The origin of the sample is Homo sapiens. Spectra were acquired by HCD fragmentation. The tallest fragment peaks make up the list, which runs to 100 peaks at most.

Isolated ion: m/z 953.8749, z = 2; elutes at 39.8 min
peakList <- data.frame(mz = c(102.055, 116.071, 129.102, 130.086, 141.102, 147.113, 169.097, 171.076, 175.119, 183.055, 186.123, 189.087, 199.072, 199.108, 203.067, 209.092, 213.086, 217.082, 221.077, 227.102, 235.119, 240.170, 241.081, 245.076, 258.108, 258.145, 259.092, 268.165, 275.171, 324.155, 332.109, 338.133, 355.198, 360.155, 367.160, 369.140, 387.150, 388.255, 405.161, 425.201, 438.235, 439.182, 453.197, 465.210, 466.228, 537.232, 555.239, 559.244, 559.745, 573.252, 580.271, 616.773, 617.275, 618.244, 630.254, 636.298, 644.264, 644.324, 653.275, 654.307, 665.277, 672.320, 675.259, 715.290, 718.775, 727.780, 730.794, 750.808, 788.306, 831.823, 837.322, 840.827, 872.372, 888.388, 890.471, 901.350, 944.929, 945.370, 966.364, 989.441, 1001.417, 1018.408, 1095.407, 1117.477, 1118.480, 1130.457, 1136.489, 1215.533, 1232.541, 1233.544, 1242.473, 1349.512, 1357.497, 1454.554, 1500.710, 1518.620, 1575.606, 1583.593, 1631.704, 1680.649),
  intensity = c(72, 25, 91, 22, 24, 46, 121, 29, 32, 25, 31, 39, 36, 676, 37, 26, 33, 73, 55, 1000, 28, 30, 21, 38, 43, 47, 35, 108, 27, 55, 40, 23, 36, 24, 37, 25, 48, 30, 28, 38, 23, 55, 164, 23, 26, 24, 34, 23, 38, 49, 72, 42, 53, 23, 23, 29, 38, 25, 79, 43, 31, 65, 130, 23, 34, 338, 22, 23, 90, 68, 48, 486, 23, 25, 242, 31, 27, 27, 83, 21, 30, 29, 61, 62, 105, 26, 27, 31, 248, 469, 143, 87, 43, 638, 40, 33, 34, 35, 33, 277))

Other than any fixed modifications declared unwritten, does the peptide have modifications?
No, there is none to report.

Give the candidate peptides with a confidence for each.
PEPEPDFEERDESEDS
Certainty: 0.99

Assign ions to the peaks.
E immonium at 102.055; int ES-H2O at 199.072; a2 at 199.108; y2-H2O at 203.067; b2-H2O at 209.092; int PD at 213.086; int ES at 217.082; y2 at 221.077; b2 at 227.102; int EE-H2O at 241.081; int DE at 245.076; int EE at 259.092; b3 at 324.155; y3-H2O at 332.109; int PDF at 360.155; a4 at 425.201; int PEPD at 439.182; b4 at 453.197; int PDFEE at 618.244; b6 at 665.277; int PEPDFE at 715.290; y12-H2O++ at 718.775; y12++ at 727.780; y14-H2O++ at 831.823; y7 at 837.322; y14++ at 840.827; b15++ at 901.350; parent-NH3++ at 945.370; y8 at 966.364; y9 at 1095.407; y10 at 1242.473; y11 at 1357.497; y12 at 1454.554; y13 at 1583.593; y14 at 1680.649
Probable second peptide in the scan: STSEPAVPPEEAEPHTEP [z=2] - y1 at 116.071; b2 at 189.087; b4 at 405.161; b6 at 573.252; y5 at 580.271; b7 at 672.320; y11 at 1232.541